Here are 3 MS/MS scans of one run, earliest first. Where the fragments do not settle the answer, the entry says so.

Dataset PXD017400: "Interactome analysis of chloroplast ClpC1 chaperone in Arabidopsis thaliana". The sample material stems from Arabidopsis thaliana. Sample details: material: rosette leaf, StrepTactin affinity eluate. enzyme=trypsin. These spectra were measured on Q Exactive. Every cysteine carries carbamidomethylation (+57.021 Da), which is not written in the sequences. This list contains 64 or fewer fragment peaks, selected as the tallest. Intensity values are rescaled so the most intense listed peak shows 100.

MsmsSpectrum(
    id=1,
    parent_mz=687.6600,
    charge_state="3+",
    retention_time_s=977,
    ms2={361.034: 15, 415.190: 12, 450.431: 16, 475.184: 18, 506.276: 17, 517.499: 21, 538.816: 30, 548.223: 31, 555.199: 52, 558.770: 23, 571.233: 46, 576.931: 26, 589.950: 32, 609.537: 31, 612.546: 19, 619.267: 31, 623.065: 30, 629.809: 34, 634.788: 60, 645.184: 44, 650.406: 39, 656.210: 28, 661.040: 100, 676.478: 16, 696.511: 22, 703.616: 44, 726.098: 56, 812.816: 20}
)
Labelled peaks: none made
Best match: not identified

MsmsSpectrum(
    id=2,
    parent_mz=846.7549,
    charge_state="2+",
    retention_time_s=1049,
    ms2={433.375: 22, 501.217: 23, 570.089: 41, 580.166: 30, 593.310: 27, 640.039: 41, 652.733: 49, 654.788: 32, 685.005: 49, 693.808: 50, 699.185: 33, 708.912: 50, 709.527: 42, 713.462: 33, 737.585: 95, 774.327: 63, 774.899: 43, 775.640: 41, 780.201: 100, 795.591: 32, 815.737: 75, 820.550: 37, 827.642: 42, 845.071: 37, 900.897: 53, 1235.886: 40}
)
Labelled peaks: none made
Best match: no confident match

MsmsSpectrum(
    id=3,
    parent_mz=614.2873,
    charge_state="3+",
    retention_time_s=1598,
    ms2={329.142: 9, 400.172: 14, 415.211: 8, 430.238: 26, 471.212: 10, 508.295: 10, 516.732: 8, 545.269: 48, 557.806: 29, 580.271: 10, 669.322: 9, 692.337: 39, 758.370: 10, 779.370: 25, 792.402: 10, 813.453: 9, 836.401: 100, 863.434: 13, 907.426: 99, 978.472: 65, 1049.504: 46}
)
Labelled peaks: none made
Best match: no peptide assigned